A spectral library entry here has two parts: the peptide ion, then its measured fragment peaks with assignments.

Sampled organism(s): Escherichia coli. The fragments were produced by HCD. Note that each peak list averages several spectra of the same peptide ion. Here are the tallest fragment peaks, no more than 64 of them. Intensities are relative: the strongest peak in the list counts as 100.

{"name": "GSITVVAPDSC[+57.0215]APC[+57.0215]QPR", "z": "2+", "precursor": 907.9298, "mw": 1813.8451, "mz_values": [100.932,100.940,129.102,133.043,136.076,175.119,178.053,179.049,272.171,303.426,309.156,341.182,359.194,371.171,422.241,440.250,458.260,511.289,539.319,563.294,594.252,610.354,629.769,634.334,657.312,735.375,864.397,875.078,875.416,875.745,890.409,891.399,905.483,975.401,976.420,1068.540,1187.494,1258.527,1357.595], "intensity_values": [24,8,8,16,7,16,11,5,13,23,5,16,11,4,12,25,14,10,10,7,13,8,8,5,15,11,17,11,7,6,28,16,11,19,7,9,100,57,35], "ion": ["","","","imm(C(cam))","","y1","","","y2","","","b4-H2O","b4","","","b5-H2O","b5","","b6-H2O","","y10^2","b7-H2O","y11^2","","y5","","","","","","","","","y8","y8 13C","","y10","y11","y12"]}
P(correct): 0.99

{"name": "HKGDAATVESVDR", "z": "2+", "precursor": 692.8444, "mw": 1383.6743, "mz_values": [124.386,124.398,124.498,129.102,138.066,145.049,155.093,158.092,168.113,175.119,221.140,231.124,248.151,249.134,266.161,273.119,290.145,301.151,305.172,323.182,372.186,438.210,442.751,476.247,497.235,509.246,580.285,605.290,611.322,615.313,615.808,624.200,624.315,628.355,640.797,666.815,675.329,681.335,683.840,704.356,780.399,805.404,876.443,909.443,929.468,947.480,1062.507,1073.516,1101.517,1119.528,1210.570,1247.624,1257.603], "intensity_values": [3,2,2,50,5,1,2,2,2,30,2,4,24,2,38,2,2,3,4,2,2,9,5,12,1,4,3,4,1,2,3,2,32,16,5,6,4,2,11,5,2,11,12,2,1,27,10,2,4,100,3,14,1], "ion": ["","","","","","","","y1-NH3","","y1","","","b2-H2O","b2-NH3","b2","y2-NH3","y2","internal KGD","b3-H2O","b3","y3-NH3","b4","","y4","","b5","b6","y5","","y12-H2O^2","y12-NH3^2","","y12^2","","","","","b7","p-H2O^2","y6","b8","y7","y8","b9","y9-H2O","y9","y10","","y11-H2O","y11","b12","y12",""]}
P(correct): 0.99

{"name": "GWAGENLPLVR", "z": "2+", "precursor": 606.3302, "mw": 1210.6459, "mz_values": [84.081,86.097,102.055,110.072,120.081,129.067,129.102,130.066,132.080,136.076,147.113,159.092,175.087,175.118,187.087,191.086,198.086,199.086,201.086,216.112,219.080,244.107,315.144,372.161,440.216,484.323,485.333,597.411,601.343,711.453,748.407,840.491,897.511,968.552,970.535], "intensity_values": [22,25,7,10,34,7,41,30,47,15,6,19,7,39,33,27,17,7,6,71,49,100,8,8,5,74,18,18,30,41,62,12,83,82,8], "ion": ["","imm(L/I)","imm(E)","","","internal AG","","","","","","imm(W)","","y1","","","","","","a2","","b2","b3","b4","","y4","y4 13C","y5","","y6","","y7","y8","y9",""]}
P(correct): 0.99

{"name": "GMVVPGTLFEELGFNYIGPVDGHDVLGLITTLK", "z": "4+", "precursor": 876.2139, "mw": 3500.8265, "mz_values": [243.116,244.131,245.113,250.120,256.131,260.198,262.121,278.116,288.139,319.142,325.189,326.210,341.221,342.185,344.185,351.206,359.214,360.195,361.247,369.217,387.208,462.296,516.285,550.271,575.381,583.328,627.319,638.354,691.391,745.489,774.371,789.455,808.959,809.455,817.964,827.435,858.576,874.507,887.456,926.489,944.479,956.039,957.643,1004.544,1013.059,1033.578,1039.229,1061.549,1072.666,1086.593,1091.556,1115.109,1160.586,1171.646,1188.692,1206.600,1236.665,1266.751,1300.706,1368.657,1374.732,1381.776,1577.901,1634.922], "intensity_values": [19,20,14,6,10,6,5,5,100,5,12,8,6,5,11,5,11,8,7,7,18,12,7,5,6,13,5,12,6,11,17,24,5,6,66,7,8,33,14,10,8,13,5,6,12,12,12,5,10,7,6,16,6,6,11,8,6,11,6,11,7,9,9,23], "ion": ["","","","internal NY-CO","internal PGT","y2","internal FN","internal NY","b3","internal GFN","","","","","","","a4","","y3","internal PGTL","b4","y4","internal PGTLF","","y5","","","","y13^2","y7","","y15^2","y16-H2O^2","y16-NH3^2","y16^2","","y8","y17^2","","","","y18^2","y9","y19-NH3^2","y19^2","","y29^3","","y10","y20^2","","y21^2","","y22^2","","b23-H2O^2","","y12","y24^2","","","y13","y15","y16"]}
P(correct): 0.99